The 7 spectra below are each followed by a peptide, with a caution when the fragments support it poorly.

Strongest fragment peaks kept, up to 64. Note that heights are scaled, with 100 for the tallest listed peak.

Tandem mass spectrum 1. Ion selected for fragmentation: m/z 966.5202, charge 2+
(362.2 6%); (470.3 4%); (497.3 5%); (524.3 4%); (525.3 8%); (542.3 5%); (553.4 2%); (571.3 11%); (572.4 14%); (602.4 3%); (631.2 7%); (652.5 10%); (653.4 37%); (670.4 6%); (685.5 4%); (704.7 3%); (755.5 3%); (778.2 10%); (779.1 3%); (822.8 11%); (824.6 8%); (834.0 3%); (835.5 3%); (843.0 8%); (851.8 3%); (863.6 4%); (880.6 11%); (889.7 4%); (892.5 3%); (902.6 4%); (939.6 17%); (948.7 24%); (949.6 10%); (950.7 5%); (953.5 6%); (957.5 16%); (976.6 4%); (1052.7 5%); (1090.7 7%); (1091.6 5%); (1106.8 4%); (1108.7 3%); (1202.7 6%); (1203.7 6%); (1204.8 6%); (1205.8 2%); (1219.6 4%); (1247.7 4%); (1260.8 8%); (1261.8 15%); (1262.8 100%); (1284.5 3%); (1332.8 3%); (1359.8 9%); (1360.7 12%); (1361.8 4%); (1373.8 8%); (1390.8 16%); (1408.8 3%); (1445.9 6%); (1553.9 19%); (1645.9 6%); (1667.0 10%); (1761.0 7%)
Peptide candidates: {"QHIYQPLIDQLLAEDK[Label:13C(6)15N(2)]": 0.99}
Modifications: a heavy SILAC label on K16; Theoretical neutral mass: 1931.0244 Da; Protein match: Glutamate--tRNA ligase (gltX, A6QEI0); Species: Staphylococcus aureus
What each peak is:
* 362.2 = b3-NH3
* 470.3 = y4
* 524.3 = b4-H2O
* 525.3 = b4-NH3
* 542.3 = b4
* 652.5 = b5-H2O
* 653.4 = b5-NH3
* 670.4 = b5
* 824.6 = y7
* 834.0 = y14²⁺
* 863.6 = b7-NH3
* 880.6 = b7
* 902.6 = y15²⁺
* 939.6 = y8
* 957.5 = parent-H2O²⁺
* 976.6 = b8-NH3
* 1052.7 = y9
* 1090.7 = b9-H2O
* 1108.7 = b9
* 1262.8 = y11
* 1332.8 = b11-NH3
* 1373.8 = y12-NH3
* 1390.8 = y12
* 1445.9 = b12-NH3
* 1553.9 = y13
* 1645.9 = b14-NH3
* 1667.0 = y14
* 1761.0 = b15-NH3

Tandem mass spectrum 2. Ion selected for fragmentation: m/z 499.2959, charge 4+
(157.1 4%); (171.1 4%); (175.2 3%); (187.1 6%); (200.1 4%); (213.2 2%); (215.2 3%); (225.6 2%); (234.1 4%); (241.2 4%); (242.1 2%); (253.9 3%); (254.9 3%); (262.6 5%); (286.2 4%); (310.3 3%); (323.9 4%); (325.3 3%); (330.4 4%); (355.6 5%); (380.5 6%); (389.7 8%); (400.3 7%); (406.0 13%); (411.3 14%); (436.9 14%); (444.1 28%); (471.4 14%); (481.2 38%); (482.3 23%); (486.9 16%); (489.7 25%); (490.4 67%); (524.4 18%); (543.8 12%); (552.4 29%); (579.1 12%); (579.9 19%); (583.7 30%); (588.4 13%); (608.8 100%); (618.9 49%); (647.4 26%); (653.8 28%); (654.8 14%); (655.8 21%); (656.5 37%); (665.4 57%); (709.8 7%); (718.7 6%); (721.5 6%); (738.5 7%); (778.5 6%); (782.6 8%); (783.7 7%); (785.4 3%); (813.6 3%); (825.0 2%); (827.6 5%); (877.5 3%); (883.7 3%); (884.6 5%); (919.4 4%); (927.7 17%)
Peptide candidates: {"AQK[Label:13C(6)15N(2)]PVDNITQIIGGTPVVK[Label:13C(6)15N(2)]": 0.70}
What each peak is:
* 200.1 = b2
* 608.8 = b11²⁺
* 647.4 = b6
* 656.5 = b12-H2O²⁺
* 665.4 = y7
* 778.5 = y8

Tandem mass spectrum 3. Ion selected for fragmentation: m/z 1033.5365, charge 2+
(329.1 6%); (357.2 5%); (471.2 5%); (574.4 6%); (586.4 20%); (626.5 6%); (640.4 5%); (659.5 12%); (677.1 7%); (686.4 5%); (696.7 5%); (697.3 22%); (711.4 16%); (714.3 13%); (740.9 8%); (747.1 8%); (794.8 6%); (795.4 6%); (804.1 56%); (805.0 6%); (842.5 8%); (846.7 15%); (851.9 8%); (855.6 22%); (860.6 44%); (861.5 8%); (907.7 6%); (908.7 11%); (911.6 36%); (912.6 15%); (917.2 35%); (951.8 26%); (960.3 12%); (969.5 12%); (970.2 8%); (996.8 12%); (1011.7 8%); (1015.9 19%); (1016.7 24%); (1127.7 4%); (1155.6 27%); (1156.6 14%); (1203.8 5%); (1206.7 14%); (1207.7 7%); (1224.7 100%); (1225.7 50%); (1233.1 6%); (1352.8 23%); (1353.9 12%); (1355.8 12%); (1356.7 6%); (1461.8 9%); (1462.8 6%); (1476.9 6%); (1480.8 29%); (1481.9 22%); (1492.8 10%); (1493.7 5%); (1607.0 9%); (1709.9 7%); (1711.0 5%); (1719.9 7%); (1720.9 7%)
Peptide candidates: {"[Carbamidomethyl]-WLNDGAKPTDTVHNILSK": 0.70}
What each peak is:
* 329.1 = a2
* 357.2 = b2
* 471.2 = b3
* 574.4 = y5
* 586.4 = b4
* 677.1 = y12²⁺
* 686.4 = a6
* 697.3 = b6-NH3
* 711.4 = y6
* 714.3 = b6
* 740.9 = y14²⁺
* 747.1 = b13²⁺
* 804.1 = b14²⁺
* 842.5 = b7
* 846.7 = y16-H2O²⁺
* 855.6 = y16²⁺
* 860.6 = b15²⁺
* 911.6 = y8
* 912.6 = y8 iso1
* 917.2 = b16²⁺
* 1127.7 = y10
* 1155.6 = b10
* 1156.6 = b10 iso1
* 1206.7 = y11-H2O
* 1224.7 = y11
* 1225.7 = y11 iso1
* 1352.8 = y12
* 1353.9 = y12 iso1
* 1355.8 = b12
* 1356.7 = b12 iso1
* 1480.8 = y14
* 1481.9 = y14 iso1
* 1492.8 = b13
* 1493.7 = b13 iso1
* 1709.9 = y16
* 1711.0 = y16 iso1
* 1719.9 = b15
* 1720.9 = b15 iso1

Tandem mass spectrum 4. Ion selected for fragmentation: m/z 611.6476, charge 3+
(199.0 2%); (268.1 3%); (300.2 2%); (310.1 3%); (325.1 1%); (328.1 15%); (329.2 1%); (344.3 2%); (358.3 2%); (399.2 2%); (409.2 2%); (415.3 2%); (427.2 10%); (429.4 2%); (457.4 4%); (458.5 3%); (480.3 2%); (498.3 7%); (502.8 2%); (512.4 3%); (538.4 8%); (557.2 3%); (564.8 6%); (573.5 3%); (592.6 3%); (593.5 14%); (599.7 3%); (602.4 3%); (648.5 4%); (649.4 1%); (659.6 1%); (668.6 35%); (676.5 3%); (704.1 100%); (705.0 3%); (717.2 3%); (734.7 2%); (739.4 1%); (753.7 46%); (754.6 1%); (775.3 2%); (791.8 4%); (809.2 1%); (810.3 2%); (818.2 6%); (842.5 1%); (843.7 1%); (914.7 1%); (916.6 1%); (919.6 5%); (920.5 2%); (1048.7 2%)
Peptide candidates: {"[Delta:H(2)C(2)]-DGEVALFRPEENFKR": 0.85}
Modifications: an acetaldehyde adduct on the N-terminus; Theoretical neutral mass: 1831.9217 Da; Protein match: Probable branched-chain-amino-acid aminotransferase (ilvE, P63512); Species: Staphylococcus aureus
What each peak is:
* 199.0 = b2
* 300.2 = a3
* 310.1 = b3-H2O
* 328.1 = b3
* 409.2 = b4-H2O
* 427.2 = b4
* 480.3 = b5-H2O
* 498.3 = b5
* 538.4 = y8²⁺
* 593.5 = b6-H2O
* 668.6 = y10²⁺
* 676.5 = y5-NH3
* 704.1 = y11²⁺
* 753.7 = y12²⁺
* 818.2 = y13²⁺
* 919.6 = y7
* 920.5 = y7 iso1

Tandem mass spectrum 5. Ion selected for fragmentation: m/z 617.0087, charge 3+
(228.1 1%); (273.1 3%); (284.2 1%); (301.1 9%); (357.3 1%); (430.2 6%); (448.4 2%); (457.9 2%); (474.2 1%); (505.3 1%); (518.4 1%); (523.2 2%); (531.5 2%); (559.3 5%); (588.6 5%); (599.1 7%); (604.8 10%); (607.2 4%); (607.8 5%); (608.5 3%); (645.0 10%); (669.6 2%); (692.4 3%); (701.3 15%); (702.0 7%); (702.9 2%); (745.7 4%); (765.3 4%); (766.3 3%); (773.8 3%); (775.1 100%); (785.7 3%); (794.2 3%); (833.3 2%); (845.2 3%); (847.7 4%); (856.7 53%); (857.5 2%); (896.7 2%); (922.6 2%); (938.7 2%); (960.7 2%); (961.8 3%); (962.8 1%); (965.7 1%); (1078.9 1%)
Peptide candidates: {"HYFILNFPQR[Label:13C(6)15N(4)]PGALR[Label:13C(6)15N(4)]": 0.99}
Modifications: a heavy SILAC label on R10 and a heavy SILAC label on R15; Theoretical neutral mass: 1848.0062 Da; Protein match: L-threonine dehydratase biosynthetic IlvA (ilvA, Q99SJ1); Species: Staphylococcus aureus
What each peak is:
* 273.1 = a2
* 301.1 = b2
* 457.9 = y8²⁺
* 523.2 = y5
* 531.5 = y9²⁺
* 588.6 = y10²⁺
* 645.0 = y11²⁺
* 701.3 = y12²⁺
* 775.1 = y13²⁺
* 833.3 = b14²⁺
* 856.7 = y14²⁺

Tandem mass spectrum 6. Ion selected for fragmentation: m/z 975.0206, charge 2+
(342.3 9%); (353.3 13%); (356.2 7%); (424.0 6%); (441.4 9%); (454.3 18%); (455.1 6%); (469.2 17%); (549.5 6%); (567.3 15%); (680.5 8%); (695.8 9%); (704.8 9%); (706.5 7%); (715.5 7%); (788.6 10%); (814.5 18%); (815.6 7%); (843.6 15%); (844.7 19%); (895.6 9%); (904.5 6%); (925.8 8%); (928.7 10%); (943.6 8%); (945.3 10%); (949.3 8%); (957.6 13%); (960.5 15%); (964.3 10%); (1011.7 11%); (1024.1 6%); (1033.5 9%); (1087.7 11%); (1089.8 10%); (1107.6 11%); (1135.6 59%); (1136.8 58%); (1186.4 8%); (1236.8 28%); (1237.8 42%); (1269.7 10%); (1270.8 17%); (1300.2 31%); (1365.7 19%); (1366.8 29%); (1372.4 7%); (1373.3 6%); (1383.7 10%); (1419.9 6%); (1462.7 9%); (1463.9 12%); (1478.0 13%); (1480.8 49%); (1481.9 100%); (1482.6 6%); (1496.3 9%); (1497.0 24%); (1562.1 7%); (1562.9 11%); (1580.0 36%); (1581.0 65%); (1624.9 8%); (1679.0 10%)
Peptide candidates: {"AANIVDETYEYILTVVK[Label:13C(6)15N(2)]": 0.99}
Modifications: a heavy SILAC label on K17; Theoretical neutral mass: 1948.0285 Da; Protein match: Proline dipeptidase (NWMN_1434, A0A0H3KCW8); Species: Staphylococcus aureus
What each peak is:
* 342.3 = a4
* 353.3 = y3 or b4-NH3
* 441.4 = a5
* 454.3 = y4
* 455.1 = y4 iso1
* 469.2 = b5
* 549.5 = y5-H2O
* 567.3 = y5 or b6-NH3
* 680.5 = y6
* 814.5 = b8
* 815.6 = b8 iso1
* 843.6 = y7
* 949.3 = a9
* 960.5 = b9-NH3
* 1135.6 = y9
* 1236.8 = y10
* 1269.7 = b11
* 1365.7 = y11 or b12-NH3
* 1462.7 = y12-H2O
* 1480.8 = y12
* 1562.1 = y13-H2O
* 1562.9 = y13-NH3
* 1580.0 = y13

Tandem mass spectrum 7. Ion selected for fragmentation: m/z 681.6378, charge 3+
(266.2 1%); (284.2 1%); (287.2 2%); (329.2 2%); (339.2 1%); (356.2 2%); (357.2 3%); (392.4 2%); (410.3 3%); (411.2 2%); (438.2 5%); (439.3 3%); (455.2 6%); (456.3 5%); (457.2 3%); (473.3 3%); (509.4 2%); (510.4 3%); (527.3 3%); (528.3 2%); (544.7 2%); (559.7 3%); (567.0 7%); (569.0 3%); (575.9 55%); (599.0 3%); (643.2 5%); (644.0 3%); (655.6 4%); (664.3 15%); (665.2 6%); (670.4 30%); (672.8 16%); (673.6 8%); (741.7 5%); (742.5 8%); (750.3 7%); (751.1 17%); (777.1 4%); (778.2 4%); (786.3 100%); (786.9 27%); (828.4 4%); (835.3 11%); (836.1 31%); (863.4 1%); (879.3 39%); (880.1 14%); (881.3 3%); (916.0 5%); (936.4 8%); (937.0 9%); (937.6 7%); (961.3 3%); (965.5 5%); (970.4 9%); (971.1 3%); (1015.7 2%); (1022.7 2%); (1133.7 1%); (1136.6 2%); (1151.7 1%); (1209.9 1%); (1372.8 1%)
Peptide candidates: {"IDEDAMAYFSTQSQGDVR[Label:13C(6)15N(4)]": 0.40}
What each peak is:
* 438.2 = y4-H2O
* 473.3 = b4
* 750.3 = y13²⁺
* 786.3 = y14²⁺
* 835.3 = y15-NH3²⁺
* 880.1 = b16²⁺
* 965.5 = y17²⁺
* 970.4 = y9-NH3

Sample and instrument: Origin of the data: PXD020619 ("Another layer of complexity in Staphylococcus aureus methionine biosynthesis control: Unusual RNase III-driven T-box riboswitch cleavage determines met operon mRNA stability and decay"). Origin (species): Staphylococcus aureus subsp. aureus str. Newman. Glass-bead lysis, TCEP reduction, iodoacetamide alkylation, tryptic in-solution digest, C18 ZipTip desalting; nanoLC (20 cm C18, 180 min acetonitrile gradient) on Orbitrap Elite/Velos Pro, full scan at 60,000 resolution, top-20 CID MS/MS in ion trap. The enzyme used for digestion was trypsin. Fragments were measured at unit resolution, so match them within 0.5 m/z.